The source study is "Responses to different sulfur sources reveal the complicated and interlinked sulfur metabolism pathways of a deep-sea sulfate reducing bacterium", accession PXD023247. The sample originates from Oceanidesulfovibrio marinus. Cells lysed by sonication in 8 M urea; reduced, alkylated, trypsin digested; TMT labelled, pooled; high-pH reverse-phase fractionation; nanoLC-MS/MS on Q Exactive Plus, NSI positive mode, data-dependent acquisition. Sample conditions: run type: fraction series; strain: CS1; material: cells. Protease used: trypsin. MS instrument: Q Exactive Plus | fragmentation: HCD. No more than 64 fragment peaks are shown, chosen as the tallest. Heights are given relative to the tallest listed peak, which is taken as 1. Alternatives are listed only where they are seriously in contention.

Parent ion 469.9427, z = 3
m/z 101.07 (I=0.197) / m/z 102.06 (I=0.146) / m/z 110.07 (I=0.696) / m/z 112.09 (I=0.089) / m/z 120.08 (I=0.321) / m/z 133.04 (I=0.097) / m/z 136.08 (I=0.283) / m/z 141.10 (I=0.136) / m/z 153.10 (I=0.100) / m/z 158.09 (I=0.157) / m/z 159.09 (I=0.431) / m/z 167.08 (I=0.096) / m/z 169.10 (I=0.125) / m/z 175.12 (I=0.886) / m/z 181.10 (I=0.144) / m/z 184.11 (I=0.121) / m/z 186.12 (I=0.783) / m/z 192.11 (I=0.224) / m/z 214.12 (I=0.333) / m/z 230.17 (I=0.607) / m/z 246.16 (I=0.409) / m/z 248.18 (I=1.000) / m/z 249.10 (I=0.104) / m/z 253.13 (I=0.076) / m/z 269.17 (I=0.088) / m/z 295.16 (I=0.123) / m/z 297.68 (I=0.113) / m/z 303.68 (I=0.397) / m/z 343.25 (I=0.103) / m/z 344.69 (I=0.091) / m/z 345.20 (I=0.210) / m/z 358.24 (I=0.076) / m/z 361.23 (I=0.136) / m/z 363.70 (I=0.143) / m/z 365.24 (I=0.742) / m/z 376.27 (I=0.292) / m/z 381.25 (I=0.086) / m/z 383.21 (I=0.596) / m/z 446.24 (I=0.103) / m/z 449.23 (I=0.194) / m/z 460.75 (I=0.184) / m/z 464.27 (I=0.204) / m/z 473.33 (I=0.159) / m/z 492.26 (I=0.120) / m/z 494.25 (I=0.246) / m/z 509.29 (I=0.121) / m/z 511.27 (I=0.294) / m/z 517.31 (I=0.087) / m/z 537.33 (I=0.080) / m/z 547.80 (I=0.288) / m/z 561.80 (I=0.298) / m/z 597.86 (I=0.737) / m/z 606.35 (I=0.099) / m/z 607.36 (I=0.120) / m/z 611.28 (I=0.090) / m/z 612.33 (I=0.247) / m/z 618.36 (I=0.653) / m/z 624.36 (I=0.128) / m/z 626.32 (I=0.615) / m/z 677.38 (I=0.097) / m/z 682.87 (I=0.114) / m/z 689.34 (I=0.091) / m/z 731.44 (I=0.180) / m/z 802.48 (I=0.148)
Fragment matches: y1 175.12; y4 517.31; y5 618.36; y6 731.44; y7 802.48; b3 606.35; b4 677.38; y1-NH3 158.09; y3-H2O++ 186.12; parent-NH3+++ 464.27; imm(Q) 101.07; imm(R-NH3) 112.09; imm(Y) 136.08; tag ion 230.17
Match: [TMT6plex]-NVYAITQTLR
Confidence: very strong, 98%
Modifications: a TMT 6/10/11-plex tag on the N-terminus
Chemical formula: C60[13C]4H107N16[15N]O18